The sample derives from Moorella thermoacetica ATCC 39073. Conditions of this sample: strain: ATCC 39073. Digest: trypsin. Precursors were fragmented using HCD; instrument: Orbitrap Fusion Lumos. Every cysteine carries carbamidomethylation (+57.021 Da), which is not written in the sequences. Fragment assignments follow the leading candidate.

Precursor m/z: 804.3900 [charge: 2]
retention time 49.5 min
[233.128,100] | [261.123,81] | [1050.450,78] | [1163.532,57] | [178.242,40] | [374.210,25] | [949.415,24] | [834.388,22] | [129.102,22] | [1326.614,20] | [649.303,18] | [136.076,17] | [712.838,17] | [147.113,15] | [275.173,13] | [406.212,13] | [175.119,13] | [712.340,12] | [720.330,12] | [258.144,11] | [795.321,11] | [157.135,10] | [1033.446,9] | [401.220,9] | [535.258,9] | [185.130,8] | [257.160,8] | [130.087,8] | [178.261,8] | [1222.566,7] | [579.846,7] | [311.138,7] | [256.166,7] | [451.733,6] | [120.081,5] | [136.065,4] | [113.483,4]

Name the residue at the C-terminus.
Lysine (K)

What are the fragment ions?
147.11 (y1+ +K), 275.17 (y2+ +Q), 406.21 (y3+ +M), 535.26 (y4+ +E), 649.30 (y5+ +N), 720.33 (y6+ +A), 834.39 (y7+ +N), 949.42 (y8+ +D), 1050.45 (y9+ +T), 1163.53 (y10+ +L), 1326.61 (y11+ +Y), 712.34 (y12++ +P), 185.13 (b2+ +LA), 129.10 (y1-H2O+), 130.09 (y1-NH3+), 257.16 (y2-H2O+), 258.14 (y2-NH3+), 1033.45 (y9-NH3+), 157.14 (a2+), 233.13 (internal-PY-CO), 261.12 (internal-PY), 374.21 (internal-PYL), 136.08 (immonium Y), 712.84 (y12++ isotope)

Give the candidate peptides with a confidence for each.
{"LAPYLTDNANEMQK": "firm"}

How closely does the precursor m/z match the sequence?
The error is -0.4 ppm, given a calculated m/z of 804.3903.

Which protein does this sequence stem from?
TRAP dicarboxylate transporter, DctP subunit (Moth_0422, Q2RLD6), residues 116 to 129; number of other genes with the same peptide: 1.